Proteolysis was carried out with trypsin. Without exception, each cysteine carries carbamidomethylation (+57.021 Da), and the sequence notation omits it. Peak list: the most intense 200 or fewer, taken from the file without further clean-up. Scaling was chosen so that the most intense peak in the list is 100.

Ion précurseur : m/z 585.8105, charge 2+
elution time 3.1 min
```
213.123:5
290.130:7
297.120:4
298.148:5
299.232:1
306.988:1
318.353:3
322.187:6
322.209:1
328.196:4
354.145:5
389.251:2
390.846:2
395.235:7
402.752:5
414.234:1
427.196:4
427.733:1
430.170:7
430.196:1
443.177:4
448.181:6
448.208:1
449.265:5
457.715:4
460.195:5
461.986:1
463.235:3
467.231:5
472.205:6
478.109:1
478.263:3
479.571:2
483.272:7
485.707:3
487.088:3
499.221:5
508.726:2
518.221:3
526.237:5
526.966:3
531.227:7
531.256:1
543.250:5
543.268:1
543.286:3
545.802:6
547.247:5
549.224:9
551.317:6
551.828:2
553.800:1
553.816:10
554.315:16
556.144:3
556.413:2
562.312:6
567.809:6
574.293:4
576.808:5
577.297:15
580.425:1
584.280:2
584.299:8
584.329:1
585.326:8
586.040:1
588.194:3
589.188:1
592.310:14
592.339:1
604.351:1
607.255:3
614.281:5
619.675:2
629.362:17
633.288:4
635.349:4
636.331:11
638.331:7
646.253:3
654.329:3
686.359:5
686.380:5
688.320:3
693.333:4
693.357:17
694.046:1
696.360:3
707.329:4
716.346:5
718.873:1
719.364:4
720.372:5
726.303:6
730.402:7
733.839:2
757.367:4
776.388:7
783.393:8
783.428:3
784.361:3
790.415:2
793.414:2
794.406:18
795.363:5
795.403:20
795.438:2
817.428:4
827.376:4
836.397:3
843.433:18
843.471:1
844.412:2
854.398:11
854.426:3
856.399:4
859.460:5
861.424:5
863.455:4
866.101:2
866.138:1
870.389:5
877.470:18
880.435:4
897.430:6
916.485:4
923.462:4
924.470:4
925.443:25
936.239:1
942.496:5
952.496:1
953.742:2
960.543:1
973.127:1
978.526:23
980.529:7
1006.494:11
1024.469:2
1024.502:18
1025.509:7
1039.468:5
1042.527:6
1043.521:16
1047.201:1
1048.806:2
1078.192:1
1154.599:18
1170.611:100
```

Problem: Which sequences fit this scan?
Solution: KTFTTGM(ox)AAVK (confidence 0.99)

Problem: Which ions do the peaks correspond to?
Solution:
m/z 213.123: b2-NH3
m/z 478.263: b4
m/z 553.816: p-CH4SO++
m/z 576.808: p-H2O++
m/z 577.297: p-NH3++
m/z 592.310: y6
m/z 629.362: y7-CH4SO
m/z 636.331: b6
m/z 693.357: y7
m/z 730.402: y8-CH4SO
m/z 776.388: y8-H2O
m/z 794.406: y8
m/z 836.397: b8-H2O
m/z 854.398: b8
m/z 877.470: y9-CH4SO
m/z 923.462: y9-H2O
m/z 924.470: y9-H2O 13C
m/z 925.443: b9
m/z 978.526: y10-CH4SO
m/z 1006.494: b10-H2O
m/z 1024.502: b10
m/z 1025.509: b10 13C
m/z 1042.527: y10
m/z 1170.611: p

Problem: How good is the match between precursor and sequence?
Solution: The calculated m/z is 585.8130, so the error is -4.3 ppm.

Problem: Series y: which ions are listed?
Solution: y6, y7, y8 and y10.

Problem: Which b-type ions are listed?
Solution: b4, b6, b8, b9 and b10.